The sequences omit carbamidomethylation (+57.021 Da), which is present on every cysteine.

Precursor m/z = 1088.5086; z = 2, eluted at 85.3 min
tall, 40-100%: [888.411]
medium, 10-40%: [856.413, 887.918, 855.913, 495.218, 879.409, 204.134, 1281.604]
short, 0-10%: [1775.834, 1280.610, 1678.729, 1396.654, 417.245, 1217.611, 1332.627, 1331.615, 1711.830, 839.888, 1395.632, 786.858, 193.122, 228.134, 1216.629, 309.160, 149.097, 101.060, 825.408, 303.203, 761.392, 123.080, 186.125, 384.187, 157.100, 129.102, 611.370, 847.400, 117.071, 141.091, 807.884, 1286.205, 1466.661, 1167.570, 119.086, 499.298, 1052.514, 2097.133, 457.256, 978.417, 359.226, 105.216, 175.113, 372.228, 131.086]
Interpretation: INSSPPNAN[Deamidated]GGGGGGLGGM[Oxidation]FNVGK
Est. probability: 0.80
Measured neutral mass: 2175.003 Da
Assigned peaks:
y2: 204.13
y3: 303.20
y4: 417.25
y8: 825.41
y11: 1052.51
y15: 1280.61
y16: 1395.63
y17: 1466.66
y20^2: 887.92
b2: 228.13
y1-18: 129.10
y2-18: 186.13
y8-64: 761.39
y20-64^2: 855.91
y20-17^2: 879.41
b4-18: 384.19
internal-PPNAN[Deamidated]: 495.22
y15 isotope: 1281.60

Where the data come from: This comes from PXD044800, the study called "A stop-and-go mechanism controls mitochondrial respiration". Source organism: Saccharomyces cerevisiae. Sample details: material: mitochondria. Proteolysis: trypsin. MS/MS acquired on Orbitrap Exploris 480.